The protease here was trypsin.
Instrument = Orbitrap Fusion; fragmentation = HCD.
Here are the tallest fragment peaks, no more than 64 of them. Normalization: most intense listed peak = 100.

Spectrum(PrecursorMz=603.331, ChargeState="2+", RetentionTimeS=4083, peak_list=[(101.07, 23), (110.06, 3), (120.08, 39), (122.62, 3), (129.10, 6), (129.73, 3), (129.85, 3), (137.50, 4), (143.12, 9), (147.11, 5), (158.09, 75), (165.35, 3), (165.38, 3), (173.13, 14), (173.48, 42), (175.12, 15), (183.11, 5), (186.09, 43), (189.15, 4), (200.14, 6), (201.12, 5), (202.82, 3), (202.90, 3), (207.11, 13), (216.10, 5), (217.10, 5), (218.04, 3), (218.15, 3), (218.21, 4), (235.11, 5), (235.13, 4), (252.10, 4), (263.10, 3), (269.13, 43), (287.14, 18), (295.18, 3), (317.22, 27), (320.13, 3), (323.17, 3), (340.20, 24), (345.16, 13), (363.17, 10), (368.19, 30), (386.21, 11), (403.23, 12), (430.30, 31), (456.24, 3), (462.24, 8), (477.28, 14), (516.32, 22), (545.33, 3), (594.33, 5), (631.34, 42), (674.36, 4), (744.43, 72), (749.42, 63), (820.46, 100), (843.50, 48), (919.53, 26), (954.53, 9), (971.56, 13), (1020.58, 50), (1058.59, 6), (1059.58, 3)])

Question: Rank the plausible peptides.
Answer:
* FSQVLDIVER (99%)

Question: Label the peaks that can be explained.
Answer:
y1 +R	175.12
y3 +VE	403.23
y4 +I	516.32
y5 +D	631.34
y6 +L	744.43
y7 +V	843.50
y8 +Q	971.56
y9 +S	1058.59
b2 +FS	235.11
b3 +Q	363.17
b4 +V	462.24
y1-NH3	158.09
y2-NH3	287.14
y3-NH3	386.21
y8-NH3	954.53
y8-H2O++	477.28
b2-H2O	217.10
b3-H2O	345.16
a2	207.11
precursor-H2O++	594.33
internal-SQ	216.10
internal-QVLD	456.24
Imm-Q	101.07
Imm-F	120.08

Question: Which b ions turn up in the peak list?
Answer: b2, b3 and b4.

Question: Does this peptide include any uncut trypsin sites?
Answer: None present.